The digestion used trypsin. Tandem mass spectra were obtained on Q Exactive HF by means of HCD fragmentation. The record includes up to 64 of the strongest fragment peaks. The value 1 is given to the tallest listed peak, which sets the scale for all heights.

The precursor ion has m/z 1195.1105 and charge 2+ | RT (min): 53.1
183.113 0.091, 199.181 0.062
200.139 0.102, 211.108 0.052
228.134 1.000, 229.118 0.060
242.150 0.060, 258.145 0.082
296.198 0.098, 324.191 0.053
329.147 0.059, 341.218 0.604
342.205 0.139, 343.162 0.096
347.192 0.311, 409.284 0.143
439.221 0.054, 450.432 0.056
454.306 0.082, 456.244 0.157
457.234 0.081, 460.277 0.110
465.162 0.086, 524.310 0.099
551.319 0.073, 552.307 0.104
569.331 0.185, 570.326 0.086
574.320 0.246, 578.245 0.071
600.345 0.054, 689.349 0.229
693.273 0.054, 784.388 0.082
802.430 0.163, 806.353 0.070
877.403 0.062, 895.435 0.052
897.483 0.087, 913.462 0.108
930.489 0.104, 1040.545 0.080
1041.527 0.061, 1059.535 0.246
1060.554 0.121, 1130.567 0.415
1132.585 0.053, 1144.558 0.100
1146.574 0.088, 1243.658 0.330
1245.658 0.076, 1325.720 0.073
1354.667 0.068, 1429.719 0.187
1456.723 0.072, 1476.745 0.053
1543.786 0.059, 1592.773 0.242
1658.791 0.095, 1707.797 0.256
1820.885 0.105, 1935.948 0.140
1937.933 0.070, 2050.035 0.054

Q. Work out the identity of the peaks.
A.
347.19	y3
460.28	y4
574.32	y5
689.35	y6
802.43	y7
930.49	y8
1059.54	y9
1130.57	y10
1243.66	y11
1429.72	y12
1592.77	y13
1707.80	y14
1820.89	y15
1935.95	y16
228.13	b2
341.22	b3
454.31	b4
569.33	b5
1146.57	b9
258.15	y2-H2O
913.46	y8-NH3
1041.53	y9-H2O
211.11	b2-NH3
324.19	b3-NH3
551.32	b5-H2O
552.31	b5-NH3
200.14	a2
229.12	int(LD)
242.15	int(QL)
329.15	int(AEQ)
342.21	int(LLD)
343.16	int(LDN)
456.24	int(NLLD)
465.16	int(DYE[Carbamidomethyl])
578.25	int(LDYE[Carbamidomethyl])

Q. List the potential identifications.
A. LNLLDLDYE[Carbamidomethyl]LAEQLDNIAEK
Assignment confidence: 90%